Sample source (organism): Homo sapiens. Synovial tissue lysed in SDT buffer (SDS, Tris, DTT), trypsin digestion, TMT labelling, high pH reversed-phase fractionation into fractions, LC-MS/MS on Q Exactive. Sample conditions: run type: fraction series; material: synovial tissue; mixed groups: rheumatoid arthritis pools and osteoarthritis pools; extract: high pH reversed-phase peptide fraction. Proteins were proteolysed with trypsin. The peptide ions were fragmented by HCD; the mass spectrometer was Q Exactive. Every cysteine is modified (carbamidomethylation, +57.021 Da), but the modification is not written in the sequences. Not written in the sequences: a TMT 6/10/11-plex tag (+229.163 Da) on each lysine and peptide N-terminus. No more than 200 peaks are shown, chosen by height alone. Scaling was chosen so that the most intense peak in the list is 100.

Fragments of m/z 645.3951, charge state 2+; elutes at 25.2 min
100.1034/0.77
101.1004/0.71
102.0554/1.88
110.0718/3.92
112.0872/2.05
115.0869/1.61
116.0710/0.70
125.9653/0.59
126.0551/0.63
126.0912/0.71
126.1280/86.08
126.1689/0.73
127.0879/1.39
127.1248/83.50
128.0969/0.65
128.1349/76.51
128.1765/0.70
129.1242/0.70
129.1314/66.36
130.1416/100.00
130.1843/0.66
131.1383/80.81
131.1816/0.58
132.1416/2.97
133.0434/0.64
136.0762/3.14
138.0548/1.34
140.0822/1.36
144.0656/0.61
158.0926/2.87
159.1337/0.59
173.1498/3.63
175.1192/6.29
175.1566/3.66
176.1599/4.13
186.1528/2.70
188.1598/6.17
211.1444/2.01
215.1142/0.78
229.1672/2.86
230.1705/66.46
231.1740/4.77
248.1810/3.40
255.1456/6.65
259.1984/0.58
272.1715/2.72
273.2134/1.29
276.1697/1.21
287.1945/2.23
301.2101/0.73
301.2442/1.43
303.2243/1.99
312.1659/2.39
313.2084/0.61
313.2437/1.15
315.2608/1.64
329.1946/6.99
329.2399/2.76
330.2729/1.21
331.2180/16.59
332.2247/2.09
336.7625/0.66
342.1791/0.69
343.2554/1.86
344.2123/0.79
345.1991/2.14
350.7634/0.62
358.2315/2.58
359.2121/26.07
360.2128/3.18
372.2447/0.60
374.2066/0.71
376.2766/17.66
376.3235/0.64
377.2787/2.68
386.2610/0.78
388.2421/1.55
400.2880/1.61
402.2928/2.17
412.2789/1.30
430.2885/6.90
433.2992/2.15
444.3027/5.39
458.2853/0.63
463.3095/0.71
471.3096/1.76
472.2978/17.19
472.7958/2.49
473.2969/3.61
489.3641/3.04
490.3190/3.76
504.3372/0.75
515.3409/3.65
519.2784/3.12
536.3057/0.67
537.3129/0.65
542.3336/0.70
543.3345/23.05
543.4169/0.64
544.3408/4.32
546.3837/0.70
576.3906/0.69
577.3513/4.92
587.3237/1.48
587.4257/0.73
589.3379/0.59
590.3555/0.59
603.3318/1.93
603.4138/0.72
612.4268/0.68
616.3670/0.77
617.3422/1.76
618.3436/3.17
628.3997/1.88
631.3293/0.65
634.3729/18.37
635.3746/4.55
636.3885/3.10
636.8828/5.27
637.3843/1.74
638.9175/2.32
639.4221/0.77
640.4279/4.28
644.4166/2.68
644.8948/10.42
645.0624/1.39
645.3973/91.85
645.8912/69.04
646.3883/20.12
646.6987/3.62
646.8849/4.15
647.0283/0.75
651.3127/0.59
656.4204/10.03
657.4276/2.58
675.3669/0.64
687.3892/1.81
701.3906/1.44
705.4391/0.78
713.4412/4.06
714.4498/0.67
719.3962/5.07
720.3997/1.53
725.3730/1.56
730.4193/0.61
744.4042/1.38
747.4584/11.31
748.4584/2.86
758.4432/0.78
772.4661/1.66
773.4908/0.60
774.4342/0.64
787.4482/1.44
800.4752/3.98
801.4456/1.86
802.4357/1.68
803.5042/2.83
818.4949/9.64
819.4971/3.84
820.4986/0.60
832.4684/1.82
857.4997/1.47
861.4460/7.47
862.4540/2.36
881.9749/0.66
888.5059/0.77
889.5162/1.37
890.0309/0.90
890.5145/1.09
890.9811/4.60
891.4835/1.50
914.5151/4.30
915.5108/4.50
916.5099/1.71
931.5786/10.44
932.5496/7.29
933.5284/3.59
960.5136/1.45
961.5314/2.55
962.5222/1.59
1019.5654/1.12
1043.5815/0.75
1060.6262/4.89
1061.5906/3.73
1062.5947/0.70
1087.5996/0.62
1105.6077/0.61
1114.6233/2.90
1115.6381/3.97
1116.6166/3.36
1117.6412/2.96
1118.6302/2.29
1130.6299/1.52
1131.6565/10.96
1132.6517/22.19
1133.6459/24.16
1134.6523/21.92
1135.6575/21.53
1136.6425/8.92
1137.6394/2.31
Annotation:
ion	m/z
y1	376.28
y2	490.32
y3	577.35
y4	634.37
y5	747.46
y6	818.49
y7	931.58
b1	359.21
b2	472.30
b3	543.33
b4	656.42
b5	713.44
b6	800.48
b7	914.52
y4-H2O	616.37
y4-NH3	617.34
a1	331.22
a2	444.30
a3	515.34
p-H2O++	636.39
p-NH3++	636.88
p++	645.40
imm E	102.06
intact tag	230.17
reporter	126.13
reporter	127.12
reporter	128.13
reporter	129.12
reporter	129.13
reporter	130.14
reporter	131.14
reporter isotope	132.14
intact tag isotope	231.17
a1 isotope	332.22
b1 isotope	360.21
y1 isotope	377.28
b2 isotope	473.30
b3 isotope	544.34
y4 isotope	635.37
p-NH3++ isotope	637.38
b4 isotope	657.43
b5 isotope	714.45
y5 isotope	748.46
y6 isotope	819.50
y6 2nd isotope	820.50
b7 isotope	915.51
b7 2nd isotope	916.51
Potential peptides:
  ELALGSNK: 99%
Modifications: only the fixed ones | Chemical formula: C51[13C]8H102N12[15N]2O17 | Monoisotopic mass: 1288.7756 Da | Bond coverage: 7 of 7 | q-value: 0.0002 | Residues the ladder does not order: none